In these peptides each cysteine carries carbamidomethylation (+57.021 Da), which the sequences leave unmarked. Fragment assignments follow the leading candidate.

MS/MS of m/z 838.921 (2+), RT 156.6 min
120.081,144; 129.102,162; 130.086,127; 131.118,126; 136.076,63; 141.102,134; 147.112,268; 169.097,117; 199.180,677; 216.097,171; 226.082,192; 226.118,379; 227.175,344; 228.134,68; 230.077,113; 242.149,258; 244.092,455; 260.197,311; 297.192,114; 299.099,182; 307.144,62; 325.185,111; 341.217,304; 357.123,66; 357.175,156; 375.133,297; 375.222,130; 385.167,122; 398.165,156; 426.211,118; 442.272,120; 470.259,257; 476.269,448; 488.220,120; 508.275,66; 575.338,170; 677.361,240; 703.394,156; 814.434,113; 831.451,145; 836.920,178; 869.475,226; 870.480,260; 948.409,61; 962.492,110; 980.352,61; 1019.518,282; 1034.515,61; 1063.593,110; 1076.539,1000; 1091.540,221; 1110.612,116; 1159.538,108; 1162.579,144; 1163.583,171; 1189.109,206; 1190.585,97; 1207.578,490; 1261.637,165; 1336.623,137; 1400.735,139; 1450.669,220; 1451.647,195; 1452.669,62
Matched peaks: 147.11 is y1; 260.20 is y2; 375.22 is y3; 476.27 is y4; 575.34 is y5; 703.39 is y6; 831.45 is y7; 962.49 is y8; 1019.52 is y9; 1076.54 is y10; 1207.58 is y11; 1336.62 is y12; 1450.67 is y13; 227.18 is b2; 341.22 is b3; 470.26 is b4; 129.10 is y1-H2O; 130.09 is y1-NH3; 814.43 is y7-NH3; 199.18 is a2; 216.10 is internal NE-CO; 226.08 is internal NE-H2O; 228.13 is internal IN; 244.09 is internal NE; 357.12 is internal NEM-H2O; 357.18 is internal INE; 375.13 is internal NEM
Leading candidate: LINEMGGMQQVTDLK - 99%
Modifications: none | Monoisotopic mass: 1675.8273 Da | Bond coverage: 13 of 14 | Protein match: Protein Jumonji (JARID2, Q92833)

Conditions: The sample comes from Homo sapiens. The sample: strain: K562; treatment: none (nuclear proteome); extract: nuclear extract, FASP digest; method: label-free, SAX fractionation; fraction: SAX pH 8. The proteins were cleaved with trypsin. MS2 fragmentation method: HCD.